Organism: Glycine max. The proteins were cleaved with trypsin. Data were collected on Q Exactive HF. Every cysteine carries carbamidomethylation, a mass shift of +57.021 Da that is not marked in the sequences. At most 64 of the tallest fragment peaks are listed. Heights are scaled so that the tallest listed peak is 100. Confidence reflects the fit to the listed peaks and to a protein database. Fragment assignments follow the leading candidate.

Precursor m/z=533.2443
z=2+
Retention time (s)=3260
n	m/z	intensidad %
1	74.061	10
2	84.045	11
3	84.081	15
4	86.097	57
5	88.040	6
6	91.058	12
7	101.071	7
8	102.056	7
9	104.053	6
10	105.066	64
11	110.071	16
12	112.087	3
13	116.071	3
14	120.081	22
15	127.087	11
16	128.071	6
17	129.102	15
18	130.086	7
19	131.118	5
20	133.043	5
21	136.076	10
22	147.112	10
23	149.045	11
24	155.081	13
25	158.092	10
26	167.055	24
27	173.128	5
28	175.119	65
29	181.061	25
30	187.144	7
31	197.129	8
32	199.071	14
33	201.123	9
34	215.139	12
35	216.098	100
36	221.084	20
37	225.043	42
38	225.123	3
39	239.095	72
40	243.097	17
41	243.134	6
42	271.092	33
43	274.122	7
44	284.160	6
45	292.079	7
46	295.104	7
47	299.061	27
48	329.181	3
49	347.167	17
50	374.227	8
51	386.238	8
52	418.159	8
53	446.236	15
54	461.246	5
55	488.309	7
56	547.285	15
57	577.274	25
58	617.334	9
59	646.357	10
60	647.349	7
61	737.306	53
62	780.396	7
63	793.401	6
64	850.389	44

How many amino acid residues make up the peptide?
Its length is 9 residues.

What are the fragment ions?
{"y1": 175.119, "y3": 347.167, "y4": 446.236, "y5": 577.274, "y6": 737.306, "y7": 850.389, "b2": 216.098, "b3": 329.181, "y1-NH3": 158.092, "b2-NH3": 199.071, "Q-NH3 immonium": 84.045, "L/I immonium": 86.097, "D immonium": 88.040, "Q immonium": 101.071, "M immonium": 104.053, "R-NH3 immonium": 112.087, "C(cam) immonium": 133.043}

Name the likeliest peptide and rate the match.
{"SQICMVGDR": 0.99}

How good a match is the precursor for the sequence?
Referenced to the computed m/z of 533.2444, the error is -0.2 ppm.

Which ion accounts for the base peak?
The peak at m/z 216.098 is b2: the first 2 residues (SQ), charge 1+.